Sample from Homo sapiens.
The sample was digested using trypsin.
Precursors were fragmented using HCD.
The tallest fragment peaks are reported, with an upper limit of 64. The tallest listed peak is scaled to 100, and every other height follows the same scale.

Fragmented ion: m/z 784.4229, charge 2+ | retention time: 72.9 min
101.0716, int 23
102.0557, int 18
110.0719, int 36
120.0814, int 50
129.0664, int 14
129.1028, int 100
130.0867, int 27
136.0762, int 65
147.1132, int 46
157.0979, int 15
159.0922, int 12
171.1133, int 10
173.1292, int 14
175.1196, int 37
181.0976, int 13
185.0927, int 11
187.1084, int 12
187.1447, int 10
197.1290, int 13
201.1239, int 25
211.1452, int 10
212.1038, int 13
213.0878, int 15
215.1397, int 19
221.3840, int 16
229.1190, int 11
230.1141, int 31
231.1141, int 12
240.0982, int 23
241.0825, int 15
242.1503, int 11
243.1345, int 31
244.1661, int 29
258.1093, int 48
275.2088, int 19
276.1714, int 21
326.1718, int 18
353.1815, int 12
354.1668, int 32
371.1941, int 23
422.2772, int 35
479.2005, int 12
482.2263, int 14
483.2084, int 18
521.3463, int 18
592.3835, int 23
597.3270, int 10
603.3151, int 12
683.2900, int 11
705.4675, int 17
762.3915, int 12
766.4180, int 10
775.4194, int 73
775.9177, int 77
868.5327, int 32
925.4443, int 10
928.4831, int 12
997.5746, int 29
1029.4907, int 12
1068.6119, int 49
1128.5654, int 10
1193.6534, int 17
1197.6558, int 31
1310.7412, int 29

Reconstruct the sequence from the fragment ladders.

The 2+ precursor at m/z 784.4229 corresponds to a neutral mass of 1566.831 Da.

The y series goes from the C-terminus, and its starting value is water plus a proton (19.018):
y1 147.1132: +128.0954 = K
y2 275.2088: +128.0956 = K
y3 422.2772: +147.0684 = F
y4 521.3463: +99.0691 = V
y5 592.3835: +71.0372 = A
y6 705.4675: +113.0840 = L/I
y7 868.5327: +163.0652 = Y
y8 997.5746: +129.0419 = E
y9 1068.6119: +71.0373 = A
y10 1197.6558: +129.0439 = E
y11 1310.7412: +113.0854 = L/I
Mass difference, last y ion to MH+: 257.10 = maybe A + W, or C(+57.02) + P, or E + Q; order not shown

We read the b series from the N-terminus, starting from a proton (1.007):
b2 258.1093: +257.1020 = maybe A + W, or C(+57.02) + P, or E + Q; order not shown
b3 371.1941: +113.0848 = L/I

These steps get as far as <gap 257.1020>LEAEYLAVFKK, leaving the gaps open. L is written for L/I.

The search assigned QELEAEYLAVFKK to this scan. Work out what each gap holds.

QE weighs 257.101, for the gap of 257.1020.
Whole peptide: calculated 1566.829 Da, measured 1566.831.

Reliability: very strong
Matched peaks: 101.0716 a1, 102.0557 immonium E, 120.0814 immonium F, 129.1028 y1-18, 130.0867 y1-17, 136.0762 immonium Y, 147.1132 y1, 171.1133 int. AV, 215.1397 int. EL-28, 230.1141 a2, 240.0982 b2-18, 241.0825 b2-17, 243.1345 int. EL, 258.1093 b2, 275.2088 y2, 276.1714 int. FK, 353.1815 b3-18, 354.1668 b3-17, 371.1941 b3, 422.2772 y3, 482.2263 b4-18, 483.2084 b4-17, 521.3463 y4, 592.3835 y5, 683.2900 b6-17, 705.4675 y6, 775.4194 parent-18(2+), 775.9177 parent-17(2+), 868.5327 y7, 997.5746 y8, 1029.4907 b9-18, 1068.6119 y9, 1128.5654 b10-18, 1197.6558 y10, 1310.7412 y11